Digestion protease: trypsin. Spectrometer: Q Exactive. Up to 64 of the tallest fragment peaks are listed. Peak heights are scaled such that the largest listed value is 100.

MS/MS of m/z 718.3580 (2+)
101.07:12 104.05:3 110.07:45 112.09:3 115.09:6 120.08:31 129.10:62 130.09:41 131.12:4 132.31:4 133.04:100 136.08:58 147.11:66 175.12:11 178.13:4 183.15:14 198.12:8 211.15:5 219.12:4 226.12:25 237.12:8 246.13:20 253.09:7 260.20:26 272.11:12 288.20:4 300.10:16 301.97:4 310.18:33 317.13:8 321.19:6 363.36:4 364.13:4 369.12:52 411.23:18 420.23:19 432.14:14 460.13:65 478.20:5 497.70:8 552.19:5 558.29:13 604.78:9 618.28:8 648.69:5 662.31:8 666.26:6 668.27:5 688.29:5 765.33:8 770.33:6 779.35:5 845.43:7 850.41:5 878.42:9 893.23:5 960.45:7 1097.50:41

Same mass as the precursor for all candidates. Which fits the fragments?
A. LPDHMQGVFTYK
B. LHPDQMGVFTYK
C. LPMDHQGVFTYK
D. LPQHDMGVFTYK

Answer: D (LPQHDMGVFTYK). In terms of matched b and y ions, the counts are 7 for A, 7 for B, 7 for C and 10 for D.

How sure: 0.99
Assignments:
- 147.11: y1
- 310.18: y2
- 411.23: y3
- 558.29: y4
- 845.43: y7
- 960.45: y8
- 1097.50: y9
- 211.15: b2
- 779.35: b7
- 878.42: b8
- 129.10: y1-H2O
- 130.09: y1-NH3
- 604.78: y10-NH3++
- 321.19: b3-H2O
- 183.15: a2
- 198.12: internal PQ-CO
- 226.12: internal PQ
- 253.09: internal HD
- 478.20: internal PQHD
- 666.26: internal PQHDMG
- 101.07: imm Q
- 104.05: imm M
- 110.07: imm H
- 120.08: imm F
- 136.08: imm Y